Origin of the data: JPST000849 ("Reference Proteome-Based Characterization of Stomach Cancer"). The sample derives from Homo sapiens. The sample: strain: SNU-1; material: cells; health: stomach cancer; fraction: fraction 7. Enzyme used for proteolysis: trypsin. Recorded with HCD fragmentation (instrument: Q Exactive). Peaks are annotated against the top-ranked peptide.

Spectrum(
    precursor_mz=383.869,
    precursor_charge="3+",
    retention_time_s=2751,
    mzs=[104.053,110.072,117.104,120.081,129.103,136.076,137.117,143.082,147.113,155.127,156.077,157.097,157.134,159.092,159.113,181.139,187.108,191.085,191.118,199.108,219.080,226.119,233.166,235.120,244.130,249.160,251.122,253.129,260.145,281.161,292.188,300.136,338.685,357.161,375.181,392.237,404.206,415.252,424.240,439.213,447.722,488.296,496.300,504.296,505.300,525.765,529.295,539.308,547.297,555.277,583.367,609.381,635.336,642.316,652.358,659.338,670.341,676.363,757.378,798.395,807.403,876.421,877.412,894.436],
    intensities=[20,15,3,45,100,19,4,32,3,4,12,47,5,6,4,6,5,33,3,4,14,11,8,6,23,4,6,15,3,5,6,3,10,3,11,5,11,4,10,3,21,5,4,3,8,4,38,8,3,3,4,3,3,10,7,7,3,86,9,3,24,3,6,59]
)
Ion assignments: y1 at 156.077, y2 at 253.129, y3 at 415.252, y4 at 529.295, y5 at 676.363, y5²⁺ at 338.685, y6 at 807.403, y6²⁺ at 404.206, y7 at 894.436, y7²⁺ at 447.722, y9²⁺ at 525.765, b2 at 157.097, y2-H2O at 235.120, y5-NH3 at 659.338, y7-H2O at 876.421, y7-NH3 at 877.412, a2 at 129.103, int VS-CO at 159.113, int VS at 187.108, int SM-CO at 191.085, int SM at 219.080, int GVS-H2O at 226.119, int GVS at 244.130, int FNR[Label:13C(6)] at 424.240, int MFNR[Label:13C(6)] at 555.277, imm(M) at 104.053, imm(H) at 110.072, imm(F) at 120.081
What it could be:
* VGVSMFNR[Label:13C(6)]PH (near certain)
PTMs: a heavy SILAC label on R8; Chemical formula: C44[13C]6H78N16O13S; Share of listed intensity explained: 74%; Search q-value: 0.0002; Protein match: Transmembrane protein 14C (TMEM14C, Q9P0S9); Residues: 103-112; Taxon: Homo sapiens; Precursor neutral mass: 1148.585 Da